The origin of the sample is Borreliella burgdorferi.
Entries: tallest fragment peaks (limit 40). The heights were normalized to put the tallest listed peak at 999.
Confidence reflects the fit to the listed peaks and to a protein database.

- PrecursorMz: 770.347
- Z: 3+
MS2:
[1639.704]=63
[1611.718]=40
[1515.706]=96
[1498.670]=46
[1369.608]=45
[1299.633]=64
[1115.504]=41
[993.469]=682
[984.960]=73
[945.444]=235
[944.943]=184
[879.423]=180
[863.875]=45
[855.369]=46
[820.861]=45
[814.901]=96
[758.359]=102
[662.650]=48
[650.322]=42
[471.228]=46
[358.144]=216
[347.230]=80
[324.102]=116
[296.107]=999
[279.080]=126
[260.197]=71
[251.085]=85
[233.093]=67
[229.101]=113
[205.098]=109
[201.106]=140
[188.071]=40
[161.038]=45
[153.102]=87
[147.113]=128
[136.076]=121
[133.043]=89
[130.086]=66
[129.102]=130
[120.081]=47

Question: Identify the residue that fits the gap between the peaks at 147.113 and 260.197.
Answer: The two peaks differ by 113.084; this matches leucine or isoleucine (L/I), residue mass 113.084.

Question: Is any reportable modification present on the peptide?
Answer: Yes. Modification list: carbamidomethylation on C1.

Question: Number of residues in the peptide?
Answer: Number of residues: 18.

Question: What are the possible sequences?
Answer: C[Carbamidomethyl]YPMEISEYRENFNESLK (0.99)

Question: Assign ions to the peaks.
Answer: 120.081 [Imm-F], 129.102 [y1-H2O], 130.086 [y1-NH3], 133.043 [a1], 136.076 [Imm-Y], 147.113 [y1], 201.106 [internal PM-CO], 229.101 [internal PM], 260.197 [y2], 296.107 [a2], 324.102 [b2], 347.230 [y3], 358.144 [internal PME], 471.228 [internal PMEI], 650.322 [y10^2+], 662.650 [y16^3+], 758.359 [y12^2+], 814.901 [y13^2+], 879.423 [y14^2+], 944.943 [y15^2+], 945.444 [y15^2+ iso1], 984.960 [y16-NH3^2+], 993.469 [y16^2+], 1299.633 [y10], 1515.706 [y12]